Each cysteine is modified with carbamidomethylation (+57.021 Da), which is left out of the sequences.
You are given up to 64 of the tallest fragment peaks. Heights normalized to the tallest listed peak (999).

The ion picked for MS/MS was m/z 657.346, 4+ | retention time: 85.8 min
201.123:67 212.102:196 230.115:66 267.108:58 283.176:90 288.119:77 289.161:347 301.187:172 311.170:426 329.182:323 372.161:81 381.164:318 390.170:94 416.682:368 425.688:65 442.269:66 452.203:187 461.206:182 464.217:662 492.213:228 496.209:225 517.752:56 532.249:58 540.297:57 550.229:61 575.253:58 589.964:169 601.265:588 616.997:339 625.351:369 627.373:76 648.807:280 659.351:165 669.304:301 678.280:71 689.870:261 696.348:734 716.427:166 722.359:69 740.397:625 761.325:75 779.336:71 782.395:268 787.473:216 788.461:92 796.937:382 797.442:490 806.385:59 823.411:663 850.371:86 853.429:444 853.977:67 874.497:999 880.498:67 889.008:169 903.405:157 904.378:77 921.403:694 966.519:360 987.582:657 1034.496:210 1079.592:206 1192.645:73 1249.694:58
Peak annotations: 289.161 -> y2, 532.249 -> y4, 669.304 -> y5, 782.395 -> y6, 853.429 -> y7, 966.519 -> y8, 1079.592 -> y9, 540.297 -> y9++, 1249.694 -> y11, 625.351 -> y11++, 689.870 -> y12++, 740.397 -> y13++, 796.937 -> y14++, 889.008 -> y16++, 267.108 -> b2, 550.229 -> b5, 678.280 -> b6, 779.336 -> b7, 390.170 -> b7++, 850.371 -> b8, 425.688 -> b8++, 921.403 -> b9, 461.206 -> b9++, 1034.496 -> b10, 517.752 -> b10++, 880.498 -> y16-NH3++, 761.325 -> b7-H2O, 381.164 -> b7-H2O++, 416.682 -> b8-H2O++, 903.405 -> b9-H2O, 904.378 -> b9-NH3, 452.203 -> b9-H2O++, 212.102 -> int QT-H2O, 230.115 -> int QT, 288.119 -> int TEG, 797.442 -> y14++ iso1
ID: EHDPAQTAAILTEGILLALHQDNR
Assignment confidence: very high
Competing matches: none
Mods: none
Elemental formula: C113H184N34O38
Monoisotopic mass: 2625.3511 Da
Share of listed intensity explained: 49%
Backbone bonds with an ion: 17 of 23
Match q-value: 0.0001
From protein: Probable cytosol aminopeptidase (pepA, P73971)
Residues whose order the peaks leave open: E1-H2, D3-A5, G14-I15, Q21-D22, N23-R24

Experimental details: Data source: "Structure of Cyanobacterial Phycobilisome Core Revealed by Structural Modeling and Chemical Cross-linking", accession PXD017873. Species of origin: Synechocystis sp. PCC 6803 substr. GT-S. The study aims to model the structure of the cyanobacterial phycobilisome core and its coupling to the photosystems. Isolated phycobilisome core preparations were cross-linked with an isotope-coded cross-linker, and the cross-links were identified by mass spectrometry. The cross-link restraints were combined with homology modeling. Sample conditions: treatment: BS3 chemical cross-linking. Enzyme used for proteolysis: trypsin. MS instrument: Q Exactive HF.